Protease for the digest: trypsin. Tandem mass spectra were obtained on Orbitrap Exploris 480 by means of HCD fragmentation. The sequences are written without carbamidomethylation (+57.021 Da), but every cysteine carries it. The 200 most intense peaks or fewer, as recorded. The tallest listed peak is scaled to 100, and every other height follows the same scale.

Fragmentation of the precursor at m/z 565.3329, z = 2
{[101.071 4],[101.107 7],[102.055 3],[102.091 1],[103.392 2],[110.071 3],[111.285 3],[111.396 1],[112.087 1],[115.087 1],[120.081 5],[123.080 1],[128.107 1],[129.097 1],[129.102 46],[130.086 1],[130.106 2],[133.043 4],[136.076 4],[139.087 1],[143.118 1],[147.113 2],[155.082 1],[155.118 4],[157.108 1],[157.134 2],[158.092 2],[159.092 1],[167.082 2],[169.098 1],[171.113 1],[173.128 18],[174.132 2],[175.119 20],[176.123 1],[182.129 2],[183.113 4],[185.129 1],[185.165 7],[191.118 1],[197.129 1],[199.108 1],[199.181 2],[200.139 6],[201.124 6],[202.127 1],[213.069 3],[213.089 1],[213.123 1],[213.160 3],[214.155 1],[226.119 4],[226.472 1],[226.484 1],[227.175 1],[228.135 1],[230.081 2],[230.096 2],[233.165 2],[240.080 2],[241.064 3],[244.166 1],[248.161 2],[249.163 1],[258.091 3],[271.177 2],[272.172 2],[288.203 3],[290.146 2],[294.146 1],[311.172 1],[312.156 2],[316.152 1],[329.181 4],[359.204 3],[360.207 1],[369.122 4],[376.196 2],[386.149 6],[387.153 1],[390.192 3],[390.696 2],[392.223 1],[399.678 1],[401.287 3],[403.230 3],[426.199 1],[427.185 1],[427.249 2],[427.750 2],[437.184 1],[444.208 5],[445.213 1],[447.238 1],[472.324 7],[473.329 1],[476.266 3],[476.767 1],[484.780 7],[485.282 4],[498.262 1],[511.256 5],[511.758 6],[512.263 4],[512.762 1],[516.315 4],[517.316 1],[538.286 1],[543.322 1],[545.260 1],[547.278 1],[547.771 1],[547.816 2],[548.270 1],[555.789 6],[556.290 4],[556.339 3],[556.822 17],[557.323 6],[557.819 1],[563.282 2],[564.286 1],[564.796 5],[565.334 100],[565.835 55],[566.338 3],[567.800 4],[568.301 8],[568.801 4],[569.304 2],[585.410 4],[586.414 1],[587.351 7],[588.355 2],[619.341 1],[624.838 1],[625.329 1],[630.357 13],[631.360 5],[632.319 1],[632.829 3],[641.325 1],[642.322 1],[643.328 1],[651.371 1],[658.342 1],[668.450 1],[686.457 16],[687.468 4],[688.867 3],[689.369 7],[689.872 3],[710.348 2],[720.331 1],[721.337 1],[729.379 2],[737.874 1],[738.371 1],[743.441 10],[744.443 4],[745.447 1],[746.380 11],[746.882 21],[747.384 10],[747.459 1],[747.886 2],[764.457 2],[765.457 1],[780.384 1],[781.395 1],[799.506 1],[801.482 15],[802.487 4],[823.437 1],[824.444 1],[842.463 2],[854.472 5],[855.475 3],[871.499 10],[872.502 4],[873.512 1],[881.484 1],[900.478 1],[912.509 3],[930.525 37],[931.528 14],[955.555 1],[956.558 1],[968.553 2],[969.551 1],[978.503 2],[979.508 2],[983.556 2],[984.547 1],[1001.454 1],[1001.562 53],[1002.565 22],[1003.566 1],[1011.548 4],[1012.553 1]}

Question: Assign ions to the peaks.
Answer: 175.119 [y1]; 288.203 [y2]; 401.287 [y3]; 472.324 [y4]; 585.410 [y5]; 686.457 [y6]; 801.482 [y7]; 930.525 [y8]; 1001.562 [y9]; 200.139 [b2]; 329.181 [b3]; 444.208 [b4]; 545.260 [b5]; 658.342 [b6]; 729.379 [b7]; 842.463 [b8]; 157.108 [y1-H2O]; 158.092 [y1-NH3]; 271.177 [y2-NH3]; 668.450 [y6-H2O]; 912.509 [y8-H2O]; 983.556 [y9-H2O]; 182.129 [b2-H2O]; 183.113 [b2-NH3]; 311.172 [b3-H2O]; 312.156 [b3-NH3]; 426.199 [b4-H2O]; 427.185 [b4-NH3]; 101.107 [a1]; 556.822 [precursor-NH3 2+]; 565.334 [precursor 2+]; 102.055 [immonium E]; 112.087 [immonium R-NH3]; 176.123 [y1 M+1]; 445.213 [b4 M+1]; 473.329 [y4 M+1]; 557.323 [precursor-NH3 2+ M+1]; 565.835 [precursor 2+ M+1]; 566.338 [precursor 2+ M+2]; 586.414 [y5 M+1]; 802.487 [y7 M+1]; 931.528 [y8 M+1]; 1002.565 [y9 M+1]; 1003.566 [y9 M+2]

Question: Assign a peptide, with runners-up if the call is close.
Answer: KAEDTLALLR - 0.99
Probable co-eluting peptide: CPQINLIDR [z=2] - 258.091 [b2]; 290.146 [y2]; 386.149 [b3]; 403.230 [y3]; 516.315 [y4]; 630.357 [y5]; 743.441 [y6]; 871.499 [y7]; 968.553 [y8]